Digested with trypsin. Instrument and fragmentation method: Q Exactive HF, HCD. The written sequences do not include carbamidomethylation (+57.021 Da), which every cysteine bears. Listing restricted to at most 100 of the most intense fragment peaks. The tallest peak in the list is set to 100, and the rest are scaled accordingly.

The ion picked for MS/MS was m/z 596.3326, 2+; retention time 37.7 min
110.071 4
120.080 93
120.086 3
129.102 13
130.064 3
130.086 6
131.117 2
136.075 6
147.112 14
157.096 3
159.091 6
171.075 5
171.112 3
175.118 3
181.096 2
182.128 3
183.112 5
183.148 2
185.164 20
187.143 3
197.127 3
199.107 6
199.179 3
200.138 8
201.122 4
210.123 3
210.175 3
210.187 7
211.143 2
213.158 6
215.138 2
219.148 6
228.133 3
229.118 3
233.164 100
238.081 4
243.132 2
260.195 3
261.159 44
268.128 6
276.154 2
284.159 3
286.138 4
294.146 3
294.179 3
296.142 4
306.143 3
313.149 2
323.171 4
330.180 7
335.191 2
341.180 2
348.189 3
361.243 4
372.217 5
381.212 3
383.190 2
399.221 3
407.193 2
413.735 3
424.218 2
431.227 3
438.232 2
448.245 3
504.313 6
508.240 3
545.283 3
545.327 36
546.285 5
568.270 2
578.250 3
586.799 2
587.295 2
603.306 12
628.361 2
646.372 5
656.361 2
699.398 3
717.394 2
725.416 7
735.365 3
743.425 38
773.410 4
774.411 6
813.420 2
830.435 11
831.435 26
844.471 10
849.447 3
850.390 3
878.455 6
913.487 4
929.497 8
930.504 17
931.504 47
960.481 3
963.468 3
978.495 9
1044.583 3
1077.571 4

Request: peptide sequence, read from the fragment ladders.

Precursor at m/z 596.3326 and 2+, hence neutral mass 1190.651 Da.

With water plus a proton (19.018) as the starting point, the y ladder from the C-terminus reads:
y1 147.112: +128.094 = K
y2 260.195: +113.083 = L/I
y3 361.243: +101.048 = T
y5 545.327: +184.084 = a gap consistent with P + S
y6 646.372: +101.045 = T
y7 743.425: +97.053 = P
y8 844.471: +101.046 = T
y9 931.504: +87.033 = S
y10 1044.583: +113.079 = L/I
From the last y ion to the whole peptide (MH+): 147.07 = F

b ions: N-terminus first, starting mass one proton (1.007):
b2 261.159: +260.152 = a gap consistent with F + L/I
b3 348.189: +87.030 = S
b5 546.285: +198.096 = a gap consistent with P + T

Reading, N- to C-terminus: FLSTPT[184.084 Da]TLK (unresolved stretches are given as masses). L is written for L/I.

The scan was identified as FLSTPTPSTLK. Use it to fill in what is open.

184.084: PS, 184.085 by calculation
Peptide mass: 1190.655 Da (calculated).

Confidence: high
Fragment assignments: imm(F) (120.080) | y1-H2O (129.102) | y1-NH3 (130.086) | y1 (147.112) | TP-CO internal (171.112) | TP-H2O internal (181.096) | LS-H2O internal (183.112) | TL-CO internal (187.143) | TL-H2O internal (197.127) | TP internal (199.107) | LS internal (201.122) | TL internal (215.138) | a2 (233.164) | y2 (260.195) | b2 (261.159) | STP-H2O internal (268.128) | STP internal (286.138) | b3-H2O (330.180) | b3 (348.189) | y3 (361.243) | y7^2 (372.217) | PTPS internal (383.190) | LSTP internal (399.221) | y8-H2O^2 (413.735) | b4-H2O (431.227) | y5 (545.327) | b5 (546.285) | y6-H2O (628.361) | y6 (646.372) | y7-H2O (725.416) | y7 (743.425) | y8 (844.471) | y9-H2O (913.487) | y9 (931.504) | y10 (1044.583)